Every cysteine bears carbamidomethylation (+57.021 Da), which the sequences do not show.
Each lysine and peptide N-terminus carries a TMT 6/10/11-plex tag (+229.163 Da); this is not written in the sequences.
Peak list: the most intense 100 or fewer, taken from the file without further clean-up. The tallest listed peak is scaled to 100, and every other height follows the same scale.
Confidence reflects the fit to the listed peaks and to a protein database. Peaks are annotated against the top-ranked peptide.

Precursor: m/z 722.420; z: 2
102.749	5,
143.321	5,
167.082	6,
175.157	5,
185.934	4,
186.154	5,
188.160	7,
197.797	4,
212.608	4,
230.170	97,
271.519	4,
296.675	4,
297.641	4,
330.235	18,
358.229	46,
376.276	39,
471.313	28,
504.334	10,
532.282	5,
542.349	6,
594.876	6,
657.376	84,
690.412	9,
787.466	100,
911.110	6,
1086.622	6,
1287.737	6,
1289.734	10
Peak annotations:
  376.276 y1
  504.334 y2
  690.412 y3
  787.466 y4
  1086.622 y7
  358.229 b1
  471.313 b2
  542.349 b3
  657.376 b4
  330.235 a1
  230.170 tag ion
Suggested sequence: QLADPWQK
Estimated probability: 0.99
Alternative assignments: none
Elemental formula: C61[13C]8H108N14[15N]2O17 | Theoretical neutral mass: 1442.8287 Da | Intensity explained: 83% | Bonds covered: 7 of 7 | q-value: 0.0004 | Termini: one end was not made by the enzyme

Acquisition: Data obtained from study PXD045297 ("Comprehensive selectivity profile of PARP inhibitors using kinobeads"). Organism(s): Homo sapiens. Conditions of this sample: material: lysate mix of HEK293, K-562, HepG2 cells and placenta; method: kinobeads pull-down, TMT labelled. Proteins were proteolysed with trypsin.